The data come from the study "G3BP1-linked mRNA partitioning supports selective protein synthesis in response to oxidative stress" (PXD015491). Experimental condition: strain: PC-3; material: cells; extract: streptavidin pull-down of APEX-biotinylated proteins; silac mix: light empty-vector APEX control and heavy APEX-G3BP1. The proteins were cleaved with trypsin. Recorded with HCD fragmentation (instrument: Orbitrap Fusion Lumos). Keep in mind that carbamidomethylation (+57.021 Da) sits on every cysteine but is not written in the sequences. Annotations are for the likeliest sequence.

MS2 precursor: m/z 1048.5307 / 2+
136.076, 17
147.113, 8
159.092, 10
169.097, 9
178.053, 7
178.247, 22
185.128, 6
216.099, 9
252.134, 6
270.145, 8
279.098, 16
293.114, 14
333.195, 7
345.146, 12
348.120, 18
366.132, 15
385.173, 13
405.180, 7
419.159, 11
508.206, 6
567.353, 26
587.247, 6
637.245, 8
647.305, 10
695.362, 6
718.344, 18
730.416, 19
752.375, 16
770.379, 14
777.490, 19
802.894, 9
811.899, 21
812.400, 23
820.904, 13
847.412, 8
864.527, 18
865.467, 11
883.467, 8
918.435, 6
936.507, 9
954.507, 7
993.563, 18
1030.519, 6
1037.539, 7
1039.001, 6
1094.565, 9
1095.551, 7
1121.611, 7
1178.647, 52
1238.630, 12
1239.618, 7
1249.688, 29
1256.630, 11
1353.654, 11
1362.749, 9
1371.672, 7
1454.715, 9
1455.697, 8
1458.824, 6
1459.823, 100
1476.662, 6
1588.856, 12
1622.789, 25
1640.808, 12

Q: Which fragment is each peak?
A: y1 = 185.13, y5 = 567.35, y7 = 777.49, y8 = 864.53, y9 = 993.56, y10 = 1121.61, y11 = 1178.65, y12 = 1249.69, y13 = 1362.75, y14 = 1459.82, y14²⁺ = 730.42, y15 = 1588.86, b2 = 293.11, b4 = 508.21, b5 = 637.25, b8 = 918.44, internal SQ = 216.10, imm(Y) = 136.08

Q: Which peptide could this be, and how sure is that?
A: YESQEPLAGQESPLPLATR[Label:13C(6)15N(4)], near certain

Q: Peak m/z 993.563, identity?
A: At m/z 993.563 the ion is y9, which denotes the last 9 residues (ESPLPLATR), charge 1+.

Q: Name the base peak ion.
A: The annotation at m/z 1459.823 is y14, which stands for the last 14 residues (PLAGQESPLPLATR), charge 1+.

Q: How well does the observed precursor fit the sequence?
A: Calculation gives m/z 1048.5303, hence an error of +0.3 ppm.